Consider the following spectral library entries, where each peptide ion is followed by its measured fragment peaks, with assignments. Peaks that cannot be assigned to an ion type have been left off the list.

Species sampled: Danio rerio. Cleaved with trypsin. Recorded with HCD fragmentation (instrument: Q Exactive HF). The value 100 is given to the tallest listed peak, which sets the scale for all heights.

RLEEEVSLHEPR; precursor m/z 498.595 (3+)
175.1189 13 y1
269.6398 49 y4^2
272.1717 100 y2
326.1831 15 y5^2
369.6973 11 y6^2
401.2114 26 y3
413.2090 7 b7-H2O^2
419.2300 7 y7^2
422.2121 7 b7^2
492.5913 14 precursor-H2O^3
500.2809 11 a4
528.2784 22 b4
538.2745 73 y4
547.2811 15 b9^2
611.8047 20 b10^2
629.3277 13 a5
651.3555 27 y5
657.3206 64 b5
738.3896 38 y6
756.3881 25 b6
825.4002 22 b7-H2O
843.4203 30 b7
928.5123 16 a8
956.5029 33 b8
Posterior probability: 99%

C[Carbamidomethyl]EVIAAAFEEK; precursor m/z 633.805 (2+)
147.1125 21 y1
213.1585 7 VI internal
258.1446 13 y2-H2O
262.0861 44 a2
276.1562 9 y2
290.0804 100 b2
361.1532 17 a3
389.1492 73 b3
552.2692 13 y4
623.3060 15 y5
624.8068 27 precursor-H2O^2
694.3403 32 y6
765.3791 85 y7
878.4630 69 y8
977.5341 44 y9
Posterior probability: 99%

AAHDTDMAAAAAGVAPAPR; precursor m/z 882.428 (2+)
253.0927 37 HD internal
280.1411 54 b3
395.1711 34 b4
440.2597 67 y4
496.2163 29 b5
511.3016 36 y5
611.2433 46 b6
667.3958 35 y7
738.4257 42 y8
809.4590 62 y9
811.3922 100 y17^2
813.3161 58 b8
873.4293 46 precursor-H2O^2
880.4874 57 y10
884.3538 57 b9
951.5443 65 y11
955.3936 41 b10
1022.5770 83 y12
1153.6184 45 y13
1268.6327 57 y14
1369.6863 69 y15
1484.7153 57 y16
Posterior probability: 99%

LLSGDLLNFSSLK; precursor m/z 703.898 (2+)
147.1137 6 y1
173.1292 3 LS-CO internal
199.1807 89 a2
201.1241 6 LS internal
207.1128 6 FS-CO internal
227.1757 34 b2
235.1088 3 FS internal
242.1875 3 y2-H2O
260.0876 8 SGD internal
260.1987 7 y2
314.2074 4 b3
347.2303 9 y3
373.1730 7 LSGD internal
434.2619 9 y4
458.2603 3 a5
486.2543 7 b5
581.3362 11 y5
599.3436 3 b6
694.8916 3 precursor-H2O^2
695.3734 27 y6
808.4603 26 y7
921.5504 11 y8
1036.5680 7 y9
1093.5844 21 y10
1162.6195 5 y11-H2O
1180.6232 100 y11
1293.6967 6 y12
Posterior probability: 99%

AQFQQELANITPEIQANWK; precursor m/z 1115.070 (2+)
200.1023 22 b2
347.1724 17 b3
404.1936 27 QFQ internal
447.2349 24 y3
518.2685 20 y4
629.2921 14 y5-NH3
646.3321 21 y5
732.3212 13 b6
845.4059 19 b7
985.5038 100 y8
1086.5520 71 y9
1313.6929 33 y11
1384.7189 39 y12
Posterior probability: 99%